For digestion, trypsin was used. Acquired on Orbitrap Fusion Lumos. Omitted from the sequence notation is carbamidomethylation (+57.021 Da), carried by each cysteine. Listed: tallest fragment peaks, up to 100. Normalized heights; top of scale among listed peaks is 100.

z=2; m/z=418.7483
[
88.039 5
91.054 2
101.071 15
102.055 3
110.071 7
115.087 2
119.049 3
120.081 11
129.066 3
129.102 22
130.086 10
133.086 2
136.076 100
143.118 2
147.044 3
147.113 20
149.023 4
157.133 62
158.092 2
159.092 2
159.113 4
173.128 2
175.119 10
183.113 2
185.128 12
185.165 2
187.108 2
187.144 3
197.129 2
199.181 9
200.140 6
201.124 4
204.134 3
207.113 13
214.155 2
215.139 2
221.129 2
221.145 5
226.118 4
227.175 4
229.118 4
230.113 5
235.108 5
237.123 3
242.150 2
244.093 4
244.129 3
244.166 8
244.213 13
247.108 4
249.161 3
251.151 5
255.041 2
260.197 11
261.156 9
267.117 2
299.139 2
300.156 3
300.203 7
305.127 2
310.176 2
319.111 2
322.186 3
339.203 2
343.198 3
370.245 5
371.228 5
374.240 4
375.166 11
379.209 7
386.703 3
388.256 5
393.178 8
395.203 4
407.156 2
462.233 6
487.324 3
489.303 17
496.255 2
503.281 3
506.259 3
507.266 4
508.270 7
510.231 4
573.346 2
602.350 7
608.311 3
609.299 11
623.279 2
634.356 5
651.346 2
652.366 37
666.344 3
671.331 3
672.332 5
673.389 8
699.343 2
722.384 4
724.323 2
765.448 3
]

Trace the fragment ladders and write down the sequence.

Neutral precursor mass: 835.482 Da, from m/z 418.7483 at charge 2+.

y ions, from the C-terminus, starting at water plus a proton (19.018):
y1 147.113: +128.095 = K
y2 260.197: +113.084 = L/I
y3 388.256: +128.059 = Q
y4 489.303: +101.047 = T
y5 652.366: +163.063 = Y
y6 765.448: +113.082 = L/I
What remains between the final y ion and the whole peptide (MH+)? 71.04 = A

Result: ALYTQLK, 835.480 Da (calculated). The masses do not tell L from I, so that choice is not read from the ladders.

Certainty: 0.99
Labelled peaks: 101.071 [immonium Q], 129.102 [y1-H2O], 130.086 [y1-NH3], 136.076 [immonium Y], 147.113 [y1], 157.133 [a2], 185.128 [b2], 214.155 [int QL-CO], 230.113 [int TQ], 242.150 [int QL], 260.197 [y2], 343.198 [int TQL], 370.245 [y3-H2O], 371.228 [y3-NH3], 375.166 [int YTQ-H2O], 388.256 [y3], 393.178 [int YTQ], 489.303 [y4], 506.259 [int LYTQ], 634.356 [y5-H2O], 652.366 [y5], 765.448 [y6]